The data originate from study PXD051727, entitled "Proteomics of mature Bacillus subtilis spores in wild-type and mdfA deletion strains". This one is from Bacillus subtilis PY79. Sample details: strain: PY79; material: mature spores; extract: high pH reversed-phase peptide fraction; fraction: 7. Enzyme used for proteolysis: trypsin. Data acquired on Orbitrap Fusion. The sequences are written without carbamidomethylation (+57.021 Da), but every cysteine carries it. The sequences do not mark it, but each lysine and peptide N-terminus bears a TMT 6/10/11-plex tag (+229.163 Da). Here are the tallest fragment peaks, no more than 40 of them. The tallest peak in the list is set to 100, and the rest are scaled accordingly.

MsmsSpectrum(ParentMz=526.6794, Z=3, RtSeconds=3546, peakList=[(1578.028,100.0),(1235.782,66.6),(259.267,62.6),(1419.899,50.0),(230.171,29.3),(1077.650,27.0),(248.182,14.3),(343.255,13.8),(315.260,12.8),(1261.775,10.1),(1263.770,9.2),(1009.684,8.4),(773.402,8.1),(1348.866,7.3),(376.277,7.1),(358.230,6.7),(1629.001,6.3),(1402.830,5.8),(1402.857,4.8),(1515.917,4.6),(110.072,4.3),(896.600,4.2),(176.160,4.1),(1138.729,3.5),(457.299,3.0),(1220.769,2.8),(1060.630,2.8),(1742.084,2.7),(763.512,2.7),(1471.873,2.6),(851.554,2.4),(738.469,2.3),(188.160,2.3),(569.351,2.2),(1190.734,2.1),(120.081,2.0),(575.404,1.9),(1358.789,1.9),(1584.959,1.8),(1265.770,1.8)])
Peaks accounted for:
  376.277 y1
  896.600 y3
  1009.684 y4
  1138.729 y5
  1235.782 y6
  343.255 b1
  569.351 b3
  315.260 a1
  1578.028 p
  230.171 whole tag
Peptide: LPELYKK
Assignment confidence: confident
Chemical formula: C67[13C]12H131N12[15N]3O17
Precursor mass error: +0.2 ppm
Share of listed intensity explained: 49%
Cleavages seen: 5 of 6
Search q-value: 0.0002
Neutral mass: 1577.016 Da
Stretches of unproven order: Y5-K6